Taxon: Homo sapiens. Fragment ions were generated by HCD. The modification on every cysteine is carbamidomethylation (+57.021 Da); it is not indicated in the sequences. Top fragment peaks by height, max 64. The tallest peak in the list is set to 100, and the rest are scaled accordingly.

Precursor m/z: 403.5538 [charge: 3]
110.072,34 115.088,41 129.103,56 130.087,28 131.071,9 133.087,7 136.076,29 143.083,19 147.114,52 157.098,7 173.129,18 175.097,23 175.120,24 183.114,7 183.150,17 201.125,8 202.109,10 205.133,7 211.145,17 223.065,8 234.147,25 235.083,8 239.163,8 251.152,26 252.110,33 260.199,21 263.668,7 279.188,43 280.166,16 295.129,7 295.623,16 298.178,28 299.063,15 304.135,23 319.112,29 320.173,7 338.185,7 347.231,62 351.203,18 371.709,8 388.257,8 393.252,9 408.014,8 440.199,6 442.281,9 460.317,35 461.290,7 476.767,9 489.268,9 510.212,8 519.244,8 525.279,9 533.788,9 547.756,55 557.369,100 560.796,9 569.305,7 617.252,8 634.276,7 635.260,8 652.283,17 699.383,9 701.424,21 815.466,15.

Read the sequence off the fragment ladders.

The precursor is at m/z 403.5538, its charge is 3+, and its neutral mass is 1207.640 Da.

Take water plus a proton (19.018) as the start and read the y series from the C-terminus:
y1 147.114: +128.096 = K
y2 260.199: +113.085 = L/I
y3 347.231: +87.032 = S
y4 460.317: +113.086 = L/I
y5 557.369: +97.052 = P
y7 701.424: +144.055 = perhaps G + S (order unknown)
y8 815.466: +114.042 = N
Beyond the last y ion, up to the whole peptide (MH+): 393.18 = a gap, left open

Take a proton (1.007) as the start and read the b series from the N-terminus:
b2 143.083: +142.076 = maybe A + A
b ion 652.283: +509.200 = a gap, left open

Joining the ladders at b 143.083 and y 815.466: 251.11 = perhaps H + N (order unknown)

So far the sequence reads {142.076}{251.11}N{144.055}PLSLK, with masses in place of the unread parts. Any L could be I.

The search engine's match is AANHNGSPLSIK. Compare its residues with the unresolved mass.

142.076 Da is AA, whose residues add up to 142.074.
251.11 Da is NH, whose residues add up to 251.102.
144.055 Da is GS, whose residues add up to 144.053.
The peptide's calculated mass is 1207.631 Da.

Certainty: high, 99%
Marked peaks: 147.114: y1, 260.199: y2, 347.231: y3, 460.317: y4, 557.369: y5, 279.188: y5++, 701.424: y7, 815.466: y8, 476.767: y9++, 533.788: y10++, 569.305: y11++, 143.083: b2, 652.283: b7, 129.103: y1-H2O, 130.087: y1-NH3, 525.279: y10-NH3++, 560.796: y11-NH3++, 634.276: b7-H2O, 635.260: b7-NH3, 115.088: a2, 173.129: int(LS-CO), 183.114: int(LS-H2O), 183.150: int(PL-CO), 201.125: int(LS), 211.145: int(PL), 252.110: int(NH), 280.166: int(SPL-H2O), 298.178: int(SPL), 110.072: immonium H